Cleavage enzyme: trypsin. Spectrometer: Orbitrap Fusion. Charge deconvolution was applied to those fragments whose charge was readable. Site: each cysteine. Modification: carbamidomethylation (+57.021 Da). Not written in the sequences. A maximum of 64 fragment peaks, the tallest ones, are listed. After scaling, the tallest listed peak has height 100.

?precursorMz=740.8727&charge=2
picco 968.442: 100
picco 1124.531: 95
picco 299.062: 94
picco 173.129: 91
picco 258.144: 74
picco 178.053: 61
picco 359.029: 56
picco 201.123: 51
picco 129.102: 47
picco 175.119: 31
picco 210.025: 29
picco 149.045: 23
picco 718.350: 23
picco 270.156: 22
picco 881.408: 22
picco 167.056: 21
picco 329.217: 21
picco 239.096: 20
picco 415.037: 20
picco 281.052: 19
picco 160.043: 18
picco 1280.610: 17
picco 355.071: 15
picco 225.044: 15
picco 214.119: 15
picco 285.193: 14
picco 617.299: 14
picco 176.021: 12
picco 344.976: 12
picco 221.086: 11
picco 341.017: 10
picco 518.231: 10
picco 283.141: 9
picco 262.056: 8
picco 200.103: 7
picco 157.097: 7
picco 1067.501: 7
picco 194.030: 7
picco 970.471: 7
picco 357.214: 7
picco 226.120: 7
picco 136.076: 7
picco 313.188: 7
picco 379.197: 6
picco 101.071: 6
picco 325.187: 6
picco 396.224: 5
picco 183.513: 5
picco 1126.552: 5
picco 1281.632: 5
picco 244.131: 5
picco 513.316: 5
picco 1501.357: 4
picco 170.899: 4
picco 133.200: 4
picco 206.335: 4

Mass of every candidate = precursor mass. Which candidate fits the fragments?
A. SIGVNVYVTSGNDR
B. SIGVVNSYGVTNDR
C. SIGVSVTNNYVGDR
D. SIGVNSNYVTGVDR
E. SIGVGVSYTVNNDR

Result: E, SIGVGVSYTVNNDR. b and y ions matched: 6 for A, 6 for B, 6 for C, 6 for D and 12 for E.

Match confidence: very strong
Matched peaks: 129.10: int(GV-CO) | 136.08: imm. Y | 157.10: int(GV) | 173.13: a2 | 175.12: y1 | 201.12: b2 | 214.12: int(VN) | 226.12: int(GVS-H2O) | 244.13: int(GVS) | 258.14: b3 | 313.19: int(GVGV) | 329.22: a4 | 357.21: b4 | 396.22: b5-H2O | 518.23: y4 | 617.30: y5 | 718.35: y6 | 881.41: y7 | 968.44: y8 | 1067.50: y9 | 1124.53: y10 | 1280.61: y12